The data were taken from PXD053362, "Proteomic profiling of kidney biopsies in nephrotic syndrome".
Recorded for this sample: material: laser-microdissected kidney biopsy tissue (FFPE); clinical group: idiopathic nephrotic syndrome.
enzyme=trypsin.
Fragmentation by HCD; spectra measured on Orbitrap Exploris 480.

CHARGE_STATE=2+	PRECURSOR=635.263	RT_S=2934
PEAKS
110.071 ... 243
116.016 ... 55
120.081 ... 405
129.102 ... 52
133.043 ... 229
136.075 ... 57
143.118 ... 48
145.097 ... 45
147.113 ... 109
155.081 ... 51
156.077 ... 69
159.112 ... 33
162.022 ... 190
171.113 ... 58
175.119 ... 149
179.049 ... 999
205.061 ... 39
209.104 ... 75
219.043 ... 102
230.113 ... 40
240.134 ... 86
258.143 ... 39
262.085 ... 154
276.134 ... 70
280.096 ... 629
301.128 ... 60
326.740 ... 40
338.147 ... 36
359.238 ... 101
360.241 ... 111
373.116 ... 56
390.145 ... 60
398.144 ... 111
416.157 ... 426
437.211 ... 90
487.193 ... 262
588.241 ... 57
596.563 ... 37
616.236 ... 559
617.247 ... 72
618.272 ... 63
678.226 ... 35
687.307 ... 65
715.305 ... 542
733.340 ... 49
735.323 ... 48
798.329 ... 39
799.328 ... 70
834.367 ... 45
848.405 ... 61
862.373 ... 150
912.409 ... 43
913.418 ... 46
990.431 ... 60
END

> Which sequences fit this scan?
1) DYHAEVFQTC[Carbamidomethyl] | firm, 99%

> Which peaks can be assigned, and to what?
110.071: Imm-H; 120.081: Imm-F; 133.043: Imm-C(cam); 136.075: Imm-Y; 179.049: y1; 209.104: internal HA; 230.113: internal QT; 262.085: y2-H2O; 276.134: internal FQ; 280.096: y2; 301.128: internal YH; 338.147: internal HAE; 390.145: y3-H2O; 398.144: b3-H2O; 416.157: b3; 437.211: internal HAEV; 487.193: b4; 588.241: a5; 616.236: b5; 687.307: a6; 715.305: b6; 862.373: b7; 990.431: b8